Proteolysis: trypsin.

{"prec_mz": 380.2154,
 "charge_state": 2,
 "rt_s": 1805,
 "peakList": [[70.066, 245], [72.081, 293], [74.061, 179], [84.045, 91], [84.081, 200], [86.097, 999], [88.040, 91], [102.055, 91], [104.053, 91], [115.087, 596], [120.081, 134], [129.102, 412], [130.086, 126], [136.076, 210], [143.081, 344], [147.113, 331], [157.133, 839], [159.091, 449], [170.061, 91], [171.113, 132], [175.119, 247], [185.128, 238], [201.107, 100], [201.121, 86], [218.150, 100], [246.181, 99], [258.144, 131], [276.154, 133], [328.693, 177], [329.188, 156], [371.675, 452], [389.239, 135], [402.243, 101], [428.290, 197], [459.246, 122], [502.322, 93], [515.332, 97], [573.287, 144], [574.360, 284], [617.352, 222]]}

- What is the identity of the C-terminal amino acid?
  Lysine, written K.

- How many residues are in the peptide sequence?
  The peptide has 7 residues.

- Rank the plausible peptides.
  AADILEK - confident, 98%

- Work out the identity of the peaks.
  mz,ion
86.097,immonium L/I
115.087,a2
129.102,y1-H2O
143.081,b2
147.113,y1
617.352,y5
84.081,immonium K-NH3
389.239,y3
276.154,y2
258.144,y2-H2O
130.086,y1-NH3
502.322,y4
88.040,immonium D
84.045,immonium E-H2O
102.055,immonium E

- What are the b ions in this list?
  b2.

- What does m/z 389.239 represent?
  m/z 389.239 is labelled y3, which refers to the last 3 residues (LEK), charge 1+.

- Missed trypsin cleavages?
  None.

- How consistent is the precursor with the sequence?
  The theoretical m/z is 380.2160, which gives an error of -1.5 ppm.